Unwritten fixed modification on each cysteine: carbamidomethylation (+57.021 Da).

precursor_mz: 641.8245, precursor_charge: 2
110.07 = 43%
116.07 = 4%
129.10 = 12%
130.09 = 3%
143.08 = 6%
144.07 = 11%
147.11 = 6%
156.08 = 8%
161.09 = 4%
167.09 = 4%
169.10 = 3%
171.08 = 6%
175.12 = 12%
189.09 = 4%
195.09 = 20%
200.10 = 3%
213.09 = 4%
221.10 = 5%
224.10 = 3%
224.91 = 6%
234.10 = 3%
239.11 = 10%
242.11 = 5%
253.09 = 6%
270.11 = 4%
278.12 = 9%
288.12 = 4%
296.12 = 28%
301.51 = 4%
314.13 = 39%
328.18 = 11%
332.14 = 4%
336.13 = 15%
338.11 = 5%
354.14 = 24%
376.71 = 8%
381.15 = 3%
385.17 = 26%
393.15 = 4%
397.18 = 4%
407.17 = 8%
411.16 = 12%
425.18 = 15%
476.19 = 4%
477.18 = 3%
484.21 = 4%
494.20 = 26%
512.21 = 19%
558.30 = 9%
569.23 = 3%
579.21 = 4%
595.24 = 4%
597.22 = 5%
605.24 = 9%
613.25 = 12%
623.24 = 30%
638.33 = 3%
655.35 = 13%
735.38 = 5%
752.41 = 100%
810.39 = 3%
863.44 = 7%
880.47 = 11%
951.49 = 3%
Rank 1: [Acetyl]-TSTAQPPPASGAR
Chance of being right: 99%
Could also be: none close
Modified residues: acetylation on the N-terminus
Chemical formula: C53H87N17O20
Calculated mass: 1281.6313 Da
Backbone bonds with an ion: 7 of 12
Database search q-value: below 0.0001
Neutral mass: 1281.634 Da
Residues whose order the peaks leave open: S2-T3, P8-A12
Peak annotations: y_1 at 175.12, y_6 at 558.30, y_7 at 655.35, y_7++ at 328.18, y_8 at 752.41, y_8++ at 376.71, y_9 at 880.47, y_10 at 951.49, b_1 at 144.07, b_3 at 332.14, y_7-NH3 at 638.33, y_8-NH3 at 735.38, y_9-NH3 at 863.44, b_2-H2O at 213.09, b_3-H2O at 314.13, b_4-H2O at 385.17, a_1 at 116.07

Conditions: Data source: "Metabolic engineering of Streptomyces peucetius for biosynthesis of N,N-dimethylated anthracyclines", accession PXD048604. The sample was obtained from Streptomyces peucetius subsp. caesius. The digesting enzyme was trypsin. Fragmentation was carried out by HCD, with Q Exactive HF as the instrument.